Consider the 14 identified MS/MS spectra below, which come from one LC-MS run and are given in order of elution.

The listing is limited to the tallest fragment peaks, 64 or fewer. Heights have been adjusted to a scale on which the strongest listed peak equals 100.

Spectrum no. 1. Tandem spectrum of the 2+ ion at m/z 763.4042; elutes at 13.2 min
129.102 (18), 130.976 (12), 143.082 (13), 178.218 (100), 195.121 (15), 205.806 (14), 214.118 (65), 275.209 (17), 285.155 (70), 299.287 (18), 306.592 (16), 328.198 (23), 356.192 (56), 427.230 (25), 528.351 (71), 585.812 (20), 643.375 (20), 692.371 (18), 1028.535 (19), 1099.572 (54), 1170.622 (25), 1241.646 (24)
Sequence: AAAAAAADISARKMAH, 85%
Assignments: 143.082 [b2+], 214.118 [b3+], 285.155 [b4+], 328.198 [a5+], 356.192 [b5+], 427.230 [b6+], 585.812 [y11++], 692.371 [y14++], 1028.535 [y9+], 1099.572 [y10+], 1170.622 [y11+], 1241.646 [y12+]

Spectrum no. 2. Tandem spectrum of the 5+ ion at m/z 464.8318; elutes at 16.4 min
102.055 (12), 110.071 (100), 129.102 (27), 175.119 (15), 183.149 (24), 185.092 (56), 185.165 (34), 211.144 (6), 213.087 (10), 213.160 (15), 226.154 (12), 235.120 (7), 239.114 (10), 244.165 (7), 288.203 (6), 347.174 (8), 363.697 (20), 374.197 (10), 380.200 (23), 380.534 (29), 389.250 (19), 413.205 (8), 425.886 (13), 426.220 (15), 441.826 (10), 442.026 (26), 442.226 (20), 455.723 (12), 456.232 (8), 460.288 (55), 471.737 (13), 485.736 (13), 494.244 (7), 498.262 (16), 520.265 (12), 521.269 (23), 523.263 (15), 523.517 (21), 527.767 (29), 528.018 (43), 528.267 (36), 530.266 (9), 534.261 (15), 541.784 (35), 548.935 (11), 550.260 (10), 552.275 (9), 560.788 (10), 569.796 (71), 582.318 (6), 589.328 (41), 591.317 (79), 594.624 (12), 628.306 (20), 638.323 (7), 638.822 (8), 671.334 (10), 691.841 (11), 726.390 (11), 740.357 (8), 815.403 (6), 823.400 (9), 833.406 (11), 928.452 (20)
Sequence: DPPKTHMTHHPISDHEATLR, 99%
Assignments: 102.055 [immonium E], 110.071 [immonium H], 175.119 [y1+], 183.149 [internal PI-CO], 185.092 [a2+], 211.144 [internal PI], 213.087 [b2+], 226.154 [internal PK], 235.120 [internal HP], 239.114 [internal TH], 288.203 [y2+], 363.697 [y6++], 380.200 [y10+++], 380.534 [y10+++ isotope], 389.250 [y3+], 413.205 [internal PISD], 425.886 [y11+++], 426.220 [y11+++ isotope], 441.826 [y19^5], 442.026 [y19^5 isotope], 442.226 [y19^5 2nd isotope], 455.723 [y8-H2O++], 456.232 [y8-H2O++ isotope], 460.288 [y4+], 521.269 [y9++], 548.935 [y14+++], 550.260 [internal PISDH], 560.788 [y10-H2O++], 569.796 [y10++], 589.328 [y5+], 594.624 [y15+++], 628.306 [y16+++], 638.323 [y11++], 638.822 [y11++ isotope], 726.390 [y6+], 740.357 [b13++], 823.400 [y7-H2O+], 928.452 [y8+]

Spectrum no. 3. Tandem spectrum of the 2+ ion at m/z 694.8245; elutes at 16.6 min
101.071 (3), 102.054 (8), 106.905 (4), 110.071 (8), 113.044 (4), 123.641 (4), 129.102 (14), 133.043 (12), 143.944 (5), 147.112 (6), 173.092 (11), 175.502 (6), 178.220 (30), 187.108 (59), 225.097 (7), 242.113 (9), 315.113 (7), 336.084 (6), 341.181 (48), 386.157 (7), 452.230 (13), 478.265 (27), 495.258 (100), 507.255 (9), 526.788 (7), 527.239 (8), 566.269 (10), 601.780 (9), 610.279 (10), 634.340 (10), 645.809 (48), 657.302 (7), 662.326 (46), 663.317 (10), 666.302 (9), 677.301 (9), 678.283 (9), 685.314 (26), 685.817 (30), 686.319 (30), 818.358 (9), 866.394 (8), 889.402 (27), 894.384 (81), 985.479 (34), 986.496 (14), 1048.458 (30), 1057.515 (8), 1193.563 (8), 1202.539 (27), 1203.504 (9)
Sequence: ATC[+57.0215]APQHGAPGPGPA, 85%
Assignments: 101.071 [immonium Q], 110.071 [immonium H], 133.043 [immonium C(cam)], 173.092 [b2+], 187.108 [y2+], 315.113 [b3-H2O+], 341.181 [y4+], 386.157 [b4-H2O+], 495.258 [y6+], 601.780 [b13++], 685.817 [prec-H2O++], 686.319 [prec-NH3++], 866.394 [a9+], 894.384 [b9+], 985.479 [y11+], 986.496 [y11+ isotope], 1048.458 [b11+], 1202.539 [b13+]

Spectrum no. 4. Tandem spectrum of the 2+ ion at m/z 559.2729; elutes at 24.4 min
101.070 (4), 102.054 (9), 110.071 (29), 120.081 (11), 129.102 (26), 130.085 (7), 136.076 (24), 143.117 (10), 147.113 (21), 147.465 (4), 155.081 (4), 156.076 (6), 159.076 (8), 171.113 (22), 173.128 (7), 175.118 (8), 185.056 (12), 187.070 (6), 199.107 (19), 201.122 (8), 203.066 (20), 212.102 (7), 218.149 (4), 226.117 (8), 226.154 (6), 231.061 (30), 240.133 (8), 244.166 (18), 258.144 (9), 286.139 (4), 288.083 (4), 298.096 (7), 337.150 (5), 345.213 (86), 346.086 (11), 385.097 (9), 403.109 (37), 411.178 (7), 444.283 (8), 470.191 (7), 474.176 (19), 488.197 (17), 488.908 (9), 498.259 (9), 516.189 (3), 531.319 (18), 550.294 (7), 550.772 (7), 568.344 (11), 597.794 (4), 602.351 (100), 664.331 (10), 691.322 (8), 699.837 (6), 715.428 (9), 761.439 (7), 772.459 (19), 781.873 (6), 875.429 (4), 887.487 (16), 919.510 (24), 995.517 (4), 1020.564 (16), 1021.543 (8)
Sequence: DDDGIASVPTK, 98%
Assignments: 129.102 [y1-H2O+], 130.085 [y1-NH3+], 143.117 [internal GI-CO], 147.113 [y1+], 159.076 [internal AS], 171.113 [internal GI], 199.107 [internal PT], 203.066 [a2+], 231.061 [b2+], 240.133 [internal ASV-H2O], 258.144 [internal ASV], 286.139 [internal DGI], 288.083 [internal DDG], 345.213 [y3+], 346.086 [b3+], 385.097 [b4-H2O+], 403.109 [b4+], 444.283 [y4+], 488.197 [a5+], 516.189 [b5+], 531.319 [y5+], 602.351 [y6+], 715.428 [y7+], 772.459 [y8+], 887.487 [y9+]

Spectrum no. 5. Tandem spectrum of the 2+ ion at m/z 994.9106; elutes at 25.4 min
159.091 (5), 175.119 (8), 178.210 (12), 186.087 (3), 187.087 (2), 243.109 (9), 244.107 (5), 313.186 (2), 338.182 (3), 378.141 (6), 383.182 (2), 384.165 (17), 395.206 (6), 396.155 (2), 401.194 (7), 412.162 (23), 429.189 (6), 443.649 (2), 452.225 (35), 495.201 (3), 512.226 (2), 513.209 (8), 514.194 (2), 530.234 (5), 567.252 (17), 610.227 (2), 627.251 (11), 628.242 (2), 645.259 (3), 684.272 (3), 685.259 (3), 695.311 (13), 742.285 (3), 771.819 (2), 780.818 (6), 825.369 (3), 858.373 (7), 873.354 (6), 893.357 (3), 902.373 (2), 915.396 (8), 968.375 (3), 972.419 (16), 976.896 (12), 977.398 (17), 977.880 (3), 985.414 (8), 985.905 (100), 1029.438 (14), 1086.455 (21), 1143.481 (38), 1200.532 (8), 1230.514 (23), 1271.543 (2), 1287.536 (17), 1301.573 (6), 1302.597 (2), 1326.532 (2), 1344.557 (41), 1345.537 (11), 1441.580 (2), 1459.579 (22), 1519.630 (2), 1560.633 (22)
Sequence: QGGWTDGGSGGGGGYQDGGYR, 99%
Assignments: 159.091 [immonium W], 175.119 [y1+], 186.087 [b2+], 243.109 [b3+], 244.107 [internal GW], 338.182 [y2+], 395.206 [y3+], 401.194 [a4+], 412.162 [b4-NH3+], 429.189 [b4+], 452.225 [y4+], 512.226 [b5-H2O+], 513.209 [b5-NH3+], 530.234 [b5+], 567.252 [y5+], 627.251 [b6-H2O+], 628.242 [b6-NH3+], 645.259 [b6+], 684.272 [b7-H2O+], 685.259 [b7-NH3+], 695.311 [y6+], 742.285 [b8-NH3+], 771.819 [y17-H2O++], 780.818 [y17++], 858.373 [y7+], 893.357 [y19-H2O++], 902.373 [y19++], 915.396 [y8+], 972.419 [y9+], 985.905 [prec-H2O++], 1029.438 [y10+], 1086.455 [y11+], 1143.481 [y12+], 1230.514 [y13+], 1287.536 [y14+], 1344.557 [y15+], 1441.580 [y16-H2O+], 1459.579 [y16+], 1560.633 [y17+]

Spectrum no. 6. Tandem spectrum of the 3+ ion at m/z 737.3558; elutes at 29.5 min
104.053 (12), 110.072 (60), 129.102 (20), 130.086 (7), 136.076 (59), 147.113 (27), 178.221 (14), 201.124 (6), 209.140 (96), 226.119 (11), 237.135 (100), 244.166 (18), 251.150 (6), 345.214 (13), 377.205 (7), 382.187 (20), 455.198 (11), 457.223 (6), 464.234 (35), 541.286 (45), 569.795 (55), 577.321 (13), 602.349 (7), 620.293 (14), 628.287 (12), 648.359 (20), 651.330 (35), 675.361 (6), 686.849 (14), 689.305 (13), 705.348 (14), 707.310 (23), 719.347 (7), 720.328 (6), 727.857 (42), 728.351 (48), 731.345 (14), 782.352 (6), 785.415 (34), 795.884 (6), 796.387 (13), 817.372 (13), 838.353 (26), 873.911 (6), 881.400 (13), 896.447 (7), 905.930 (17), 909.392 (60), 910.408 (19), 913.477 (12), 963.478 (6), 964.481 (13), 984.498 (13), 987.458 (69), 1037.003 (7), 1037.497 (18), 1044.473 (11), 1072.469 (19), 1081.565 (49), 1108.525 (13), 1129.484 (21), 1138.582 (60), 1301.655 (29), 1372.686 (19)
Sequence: HVYGYSMAYGPAQHAISTEK, 90%
Assignments: 104.053 [immonium M], 110.072 [immonium H], 129.102 [y1-H2O+], 130.086 [y1-NH3+], 136.076 [immonium Y], 147.113 [y1+], 201.124 [internal IS], 209.140 [a2+], 226.119 [internal GPA], 237.135 [b2+], 377.205 [y3+], 382.187 [b3-H2O+], 455.198 [b8++], 457.223 [b4+], 464.234 [y4+], 541.286 [y10++], 569.795 [y11++], 577.321 [y5+], 620.293 [b5+], 648.359 [y6+], 651.330 [y12++], 686.849 [y13++], 689.305 [b6-H2O+], 707.310 [b6+], 731.345 [prec-H2O+++], 785.415 [y7+], 795.884 [y15++], 817.372 [b15++], 838.353 [b7+], 873.911 [b16++], 881.400 [a8+], 896.447 [y8-NH3+], 905.930 [y17++], 909.392 [b8+], 910.408 [b8+ isotope], 913.477 [y8+], 984.498 [y9+], 987.458 [y18++], 1037.003 [y19++], 1044.473 [a9+], 1072.469 [b9+], 1081.565 [y10+], 1129.484 [b10+], 1138.582 [y11+], 1301.655 [y12+], 1372.686 [y13+]

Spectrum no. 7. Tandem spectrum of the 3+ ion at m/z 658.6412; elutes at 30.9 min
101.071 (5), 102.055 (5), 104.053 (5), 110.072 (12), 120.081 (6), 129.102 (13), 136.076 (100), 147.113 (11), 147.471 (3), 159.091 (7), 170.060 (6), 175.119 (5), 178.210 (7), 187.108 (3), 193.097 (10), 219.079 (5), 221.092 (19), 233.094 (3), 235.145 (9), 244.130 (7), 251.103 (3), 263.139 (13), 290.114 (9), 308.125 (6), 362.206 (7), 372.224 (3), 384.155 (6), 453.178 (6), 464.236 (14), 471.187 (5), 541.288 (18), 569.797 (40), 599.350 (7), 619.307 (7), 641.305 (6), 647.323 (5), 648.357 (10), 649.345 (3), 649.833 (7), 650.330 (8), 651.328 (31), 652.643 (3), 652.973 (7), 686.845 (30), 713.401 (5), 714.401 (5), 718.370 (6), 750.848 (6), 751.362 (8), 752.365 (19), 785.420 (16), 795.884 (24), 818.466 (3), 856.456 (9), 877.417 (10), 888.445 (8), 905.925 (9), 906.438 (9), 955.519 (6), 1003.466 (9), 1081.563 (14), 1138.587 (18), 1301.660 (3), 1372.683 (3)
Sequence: YGYSMAYGPAQHAISTEK, 99%
Assignments: 101.071 [immonium Q], 102.055 [immonium E], 104.053 [immonium M], 110.072 [immonium H], 129.102 [y1-H2O+], 136.076 [immonium Y], 147.113 [y1+], 193.097 [a2+], 219.079 [internal SM], 221.092 [b2+], 233.094 [internal YS-H2O], 251.103 [internal YS], 290.114 [internal SMA], 308.125 [internal GYS], 384.155 [b3+], 453.178 [b4-H2O+], 464.236 [y4+], 471.187 [b4+], 541.288 [y10++], 569.797 [y11++], 648.357 [y6+], 651.328 [y12++], 652.643 [prec-H2O+++], 686.845 [y13++], 752.365 [y14++], 785.420 [y7+], 795.884 [y15++], 877.417 [y16++], 905.925 [y17++], 906.438 [y17++ isotope], 1081.563 [y10+], 1138.587 [y11+], 1301.660 [y12+], 1372.683 [y13+]

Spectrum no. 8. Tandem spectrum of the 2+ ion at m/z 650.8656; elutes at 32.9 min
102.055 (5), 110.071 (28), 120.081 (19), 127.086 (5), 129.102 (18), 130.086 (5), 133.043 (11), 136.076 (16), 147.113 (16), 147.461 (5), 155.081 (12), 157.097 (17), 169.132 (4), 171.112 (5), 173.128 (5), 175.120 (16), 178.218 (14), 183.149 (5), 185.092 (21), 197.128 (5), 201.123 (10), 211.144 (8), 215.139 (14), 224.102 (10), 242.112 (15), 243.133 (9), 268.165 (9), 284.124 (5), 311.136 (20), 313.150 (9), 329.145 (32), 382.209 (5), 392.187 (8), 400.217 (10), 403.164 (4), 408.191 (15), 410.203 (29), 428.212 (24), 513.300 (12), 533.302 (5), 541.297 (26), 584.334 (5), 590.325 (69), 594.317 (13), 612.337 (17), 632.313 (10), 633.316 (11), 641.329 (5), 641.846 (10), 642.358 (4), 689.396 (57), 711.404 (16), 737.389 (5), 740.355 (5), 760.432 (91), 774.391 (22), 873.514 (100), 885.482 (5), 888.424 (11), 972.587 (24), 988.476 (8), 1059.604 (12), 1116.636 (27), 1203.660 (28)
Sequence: PSGSVLAVGTVTGR, 99%
Assignments: 157.097 [a2+], 171.112 [internal AV], 173.128 [internal TV-CO], 175.120 [y1+], 185.092 [b2+], 201.123 [internal TV], 224.102 [b3-H2O+], 242.112 [b3+], 311.136 [b4-H2O+], 329.145 [b4+], 400.217 [a5+], 410.203 [b5-H2O+], 428.212 [b5+], 513.300 [a6+], 533.302 [y5+], 541.297 [b6+], 584.334 [a7+], 590.325 [y6+], 594.317 [b7-H2O+], 612.337 [b7+], 642.358 [prec-NH3++], 689.396 [y7+], 711.404 [b8+], 760.432 [y8+], 873.514 [y9+], 972.587 [y10+], 1059.604 [y11+], 1116.636 [y12+], 1203.660 [y13+]

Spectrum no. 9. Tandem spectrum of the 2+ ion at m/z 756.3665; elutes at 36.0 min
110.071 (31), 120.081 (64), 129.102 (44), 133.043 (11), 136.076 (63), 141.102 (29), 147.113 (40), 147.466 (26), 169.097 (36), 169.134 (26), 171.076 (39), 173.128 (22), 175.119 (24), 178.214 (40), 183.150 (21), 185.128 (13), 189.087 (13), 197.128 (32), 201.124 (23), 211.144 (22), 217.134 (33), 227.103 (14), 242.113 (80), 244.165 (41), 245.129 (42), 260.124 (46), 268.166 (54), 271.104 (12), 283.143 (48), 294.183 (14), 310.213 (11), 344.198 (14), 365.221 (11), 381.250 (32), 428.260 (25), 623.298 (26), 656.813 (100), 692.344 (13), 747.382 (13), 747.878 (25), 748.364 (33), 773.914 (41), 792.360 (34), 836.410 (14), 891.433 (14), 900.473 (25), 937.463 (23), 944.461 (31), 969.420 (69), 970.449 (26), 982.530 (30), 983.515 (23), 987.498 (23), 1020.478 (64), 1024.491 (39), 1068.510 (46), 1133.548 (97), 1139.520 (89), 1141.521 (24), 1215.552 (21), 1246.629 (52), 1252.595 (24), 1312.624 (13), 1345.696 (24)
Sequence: TSALDSTNVEEAFK, 99%
Assignments: 120.081 [immonium F], 129.102 [y1-H2O+], 147.113 [y1+], 171.076 [b2-H2O+], 189.087 [b2+], 242.113 [b3-H2O+], 260.124 [b3+], 294.183 [y2+], 365.221 [y3+], 623.298 [y5+], 836.410 [y7+], 937.463 [y8+], 1024.491 [y9+], 1139.520 [y10+], 1252.595 [y11+]

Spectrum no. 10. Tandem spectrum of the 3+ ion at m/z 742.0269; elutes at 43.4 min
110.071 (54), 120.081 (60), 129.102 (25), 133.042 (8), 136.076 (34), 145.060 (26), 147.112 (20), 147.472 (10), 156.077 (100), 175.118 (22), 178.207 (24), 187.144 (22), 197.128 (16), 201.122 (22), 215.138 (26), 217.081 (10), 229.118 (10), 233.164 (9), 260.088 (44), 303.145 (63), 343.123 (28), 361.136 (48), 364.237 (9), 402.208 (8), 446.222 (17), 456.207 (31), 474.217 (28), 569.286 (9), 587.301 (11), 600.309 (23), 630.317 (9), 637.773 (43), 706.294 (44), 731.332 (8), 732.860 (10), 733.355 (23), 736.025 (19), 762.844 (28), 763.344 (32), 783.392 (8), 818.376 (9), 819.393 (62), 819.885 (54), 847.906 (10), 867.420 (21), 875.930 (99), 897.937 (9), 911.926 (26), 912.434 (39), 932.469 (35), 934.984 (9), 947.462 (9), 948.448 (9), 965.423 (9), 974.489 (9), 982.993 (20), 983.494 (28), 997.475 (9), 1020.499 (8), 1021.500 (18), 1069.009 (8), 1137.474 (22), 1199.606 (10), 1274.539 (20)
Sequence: SGDTLLLLHHGDFSAEEVFH, 99%
Assignments: 110.071 [immonium H], 120.081 [immonium F], 145.060 [b2+], 156.077 [y1+], 187.144 [internal TL-CO], 197.128 [internal TL-H2O], 201.122 [internal EV-CO], 215.138 [internal TL], 217.081 [internal DT], 229.118 [internal EV], 260.088 [b3+], 303.145 [y2+], 343.123 [b4-H2O+], 361.136 [b4+], 364.237 [internal LLH], 402.208 [y3+], 446.222 [a5+], 456.207 [b5-H2O+], 474.217 [b5+], 569.286 [b6-H2O+], 587.301 [b6+], 630.317 [b12++], 637.773 [y11++], 706.294 [y12++], 731.332 [y6+], 736.025 [prec-H2O+++], 762.844 [y13++], 763.344 [y13++ isotope], 818.376 [y7+], 819.393 [y14++], 819.885 [y14++ isotope], 875.930 [y15++], 911.926 [b17++], 912.434 [b17++ isotope], 932.469 [y16++], 965.423 [y8+], 982.993 [y17++], 983.494 [y17++ isotope], 1069.009 [y19++], 1137.474 [y10+], 1274.539 [y11+]

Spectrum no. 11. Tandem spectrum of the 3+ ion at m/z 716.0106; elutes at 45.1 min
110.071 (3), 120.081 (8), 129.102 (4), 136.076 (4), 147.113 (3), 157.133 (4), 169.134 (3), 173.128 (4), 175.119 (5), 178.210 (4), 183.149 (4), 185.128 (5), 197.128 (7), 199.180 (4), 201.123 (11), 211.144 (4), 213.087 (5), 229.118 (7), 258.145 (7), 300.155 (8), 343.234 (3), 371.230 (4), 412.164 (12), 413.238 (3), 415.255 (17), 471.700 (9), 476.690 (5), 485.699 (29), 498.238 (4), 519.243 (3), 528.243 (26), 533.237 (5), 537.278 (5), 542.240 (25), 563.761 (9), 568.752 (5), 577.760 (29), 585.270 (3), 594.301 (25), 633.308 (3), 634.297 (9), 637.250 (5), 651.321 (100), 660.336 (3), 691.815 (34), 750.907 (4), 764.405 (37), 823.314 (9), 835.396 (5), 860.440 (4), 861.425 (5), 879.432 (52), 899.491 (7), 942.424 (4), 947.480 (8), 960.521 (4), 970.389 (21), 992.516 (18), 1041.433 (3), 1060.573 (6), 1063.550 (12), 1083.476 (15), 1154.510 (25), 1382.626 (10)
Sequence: PDGTEHGEFLALDLGGTNFR, 99%
Assignments: 110.071 [immonium H], 120.081 [immonium F], 157.133 [internal LA-CO], 175.119 [y1+], 185.128 [internal LA], 201.123 [internal LD-CO], 213.087 [b2+], 229.118 [internal LD], 300.155 [internal ALD], 412.164 [b8++], 413.238 [internal LALD], 476.690 [b9-H2O++], 485.699 [b9++], 533.237 [b10-H2O++], 537.278 [y4+], 542.240 [b10++], 568.752 [b11-H2O++], 577.760 [b11++], 594.301 [y5+], 633.308 [y6-H2O+], 634.297 [b12++], 651.321 [y6+], 691.815 [b13++], 764.405 [y7+], 823.314 [b8+], 861.425 [y8-H2O+], 879.432 [y8+], 970.389 [b9+], 992.516 [y9+], 1063.550 [y10+], 1083.476 [b10+], 1154.510 [b11+], 1382.626 [b13+]

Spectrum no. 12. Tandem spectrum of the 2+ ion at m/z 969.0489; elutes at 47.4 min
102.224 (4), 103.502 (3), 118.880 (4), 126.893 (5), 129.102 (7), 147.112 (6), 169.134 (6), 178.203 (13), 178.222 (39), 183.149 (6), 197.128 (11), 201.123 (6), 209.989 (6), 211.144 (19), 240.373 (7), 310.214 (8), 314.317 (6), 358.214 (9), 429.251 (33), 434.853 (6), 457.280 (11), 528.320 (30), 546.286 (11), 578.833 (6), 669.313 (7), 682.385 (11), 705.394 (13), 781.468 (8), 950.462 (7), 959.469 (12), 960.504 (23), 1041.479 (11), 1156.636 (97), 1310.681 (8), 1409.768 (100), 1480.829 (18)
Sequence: PLVFAPGVPVTAQVVGTER, 90%
Assignments: 169.134 [internal VP-CO], 183.149 [a2+], 197.128 [internal VP], 201.123 [internal VT], 211.144 [b2+], 310.214 [b3+], 457.280 [b4+], 528.320 [b5+], 578.833 [y11++], 682.385 [b7+], 705.394 [y14++], 781.468 [b8+], 960.504 [y9+], 1156.636 [y11+], 1409.768 [y14+], 1480.829 [y15+]

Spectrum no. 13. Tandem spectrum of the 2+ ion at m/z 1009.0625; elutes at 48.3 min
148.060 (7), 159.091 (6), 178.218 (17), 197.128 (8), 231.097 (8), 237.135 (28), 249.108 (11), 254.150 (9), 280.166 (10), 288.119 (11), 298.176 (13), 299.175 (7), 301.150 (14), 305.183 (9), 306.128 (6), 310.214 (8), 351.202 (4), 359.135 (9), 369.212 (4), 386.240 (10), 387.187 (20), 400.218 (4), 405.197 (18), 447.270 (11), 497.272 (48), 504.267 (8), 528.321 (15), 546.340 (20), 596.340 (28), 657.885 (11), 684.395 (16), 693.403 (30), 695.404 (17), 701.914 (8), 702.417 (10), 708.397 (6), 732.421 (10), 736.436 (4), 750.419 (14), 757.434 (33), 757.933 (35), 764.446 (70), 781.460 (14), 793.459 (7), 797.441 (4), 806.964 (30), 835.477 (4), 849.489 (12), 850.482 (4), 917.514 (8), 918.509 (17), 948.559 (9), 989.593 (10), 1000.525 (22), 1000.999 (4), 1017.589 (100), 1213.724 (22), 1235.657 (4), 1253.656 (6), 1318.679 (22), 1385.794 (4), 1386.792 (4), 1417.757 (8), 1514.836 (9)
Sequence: VHPLVFAPGVPVTAQVVGTE, 99%
Assignments: 148.060 [y1+], 197.128 [internal VP], 231.097 [y2-H2O+], 237.135 [b2+], 249.108 [y2+], 254.150 [internal PGV], 280.166 [internal PVT-H2O], 288.119 [y3-H2O+], 298.176 [internal PVT], 299.175 [internal AQV], 301.150 [internal TAQ], 306.128 [y3+], 310.214 [internal PLV], 351.202 [internal PGVP], 369.212 [internal PVTA], 387.187 [y4-H2O+], 400.218 [internal VTAQ], 405.197 [y4+], 447.270 [b4+], 497.272 [internal PVTAQ], 504.267 [y5+], 528.321 [b5-H2O+], 546.340 [b5+], 596.340 [internal PVTAQV], 657.885 [b13++], 684.395 [b14-H2O++], 693.403 [b6+], 757.434 [b15++], 757.933 [b15++ isotope], 764.446 [b7+], 806.964 [b16++], 918.509 [b9+], 989.593 [a10+], 1000.525 [y10+], 1017.589 [b10+], 1213.724 [b12+], 1235.657 [y13-H2O+], 1253.656 [y13+], 1385.794 [b14+], 1386.792 [b14+ isotope]

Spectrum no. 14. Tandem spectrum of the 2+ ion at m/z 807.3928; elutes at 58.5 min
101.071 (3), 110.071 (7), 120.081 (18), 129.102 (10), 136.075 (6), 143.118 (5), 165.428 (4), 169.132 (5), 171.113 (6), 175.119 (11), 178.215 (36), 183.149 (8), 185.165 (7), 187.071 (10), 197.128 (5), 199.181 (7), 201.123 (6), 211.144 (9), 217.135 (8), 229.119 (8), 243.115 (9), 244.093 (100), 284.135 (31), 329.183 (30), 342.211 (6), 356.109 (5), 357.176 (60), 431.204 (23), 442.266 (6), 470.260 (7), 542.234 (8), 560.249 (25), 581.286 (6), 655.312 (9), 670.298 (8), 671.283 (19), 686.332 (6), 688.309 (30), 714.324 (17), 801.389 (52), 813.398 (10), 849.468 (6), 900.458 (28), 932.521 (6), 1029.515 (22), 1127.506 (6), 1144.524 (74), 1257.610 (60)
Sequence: DAGLLDEVIQEFHQ, 99%
Assignments: 101.071 [immonium Q], 110.071 [immonium H], 120.081 [immonium F], 143.118 [internal GL-CO], 171.113 [internal GL], 187.071 [b2+], 201.123 [internal LD-CO], 229.119 [internal LD], 244.093 [b3+], 284.135 [y2+], 329.183 [a4+], 357.176 [b4+], 431.204 [y3+], 442.266 [a5+], 470.260 [b5+], 542.234 [y4-H2O+], 560.249 [y4+], 670.298 [y5-H2O+], 671.283 [y5-NH3+], 686.332 [a7+], 688.309 [y5+], 714.324 [b7+], 801.389 [y6+], 813.398 [b8+], 900.458 [y7+], 1127.506 [y9-NH3+], 1144.524 [y9+], 1257.610 [y10+]

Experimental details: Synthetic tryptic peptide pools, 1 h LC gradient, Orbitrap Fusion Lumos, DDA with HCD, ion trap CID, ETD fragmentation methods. The spectra were recorded with HCD fragmentation. Source: synthetic peptides.